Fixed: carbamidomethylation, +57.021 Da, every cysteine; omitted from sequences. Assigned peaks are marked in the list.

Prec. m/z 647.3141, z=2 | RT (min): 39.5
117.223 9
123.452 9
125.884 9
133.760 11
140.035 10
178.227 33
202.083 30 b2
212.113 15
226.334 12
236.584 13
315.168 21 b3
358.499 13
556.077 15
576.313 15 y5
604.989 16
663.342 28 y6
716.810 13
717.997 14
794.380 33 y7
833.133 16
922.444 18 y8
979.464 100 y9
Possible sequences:
- NSIGQMSSISNR 0.99
PTMs: none
Chemical formula: C50H88N18O20S
Theoretical neutral mass: 1292.6143 Da
Error: -0.5 ppm
Explained intensity: 54%
Cleavages seen: 6 of 11
From protein: LCCL domain-containing protein (PBANKA_1300700, A0A509API0)
Taxon: Plasmodium berghei
Order taken from the database: N1-S2, S8-R12

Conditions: This sample is of Plasmodium berghei ANKA origin. Sample details: strain: ANKA. Digestion protease: trypsin. Measurements were performed with Orbitrap Fusion Lumos as the instrument.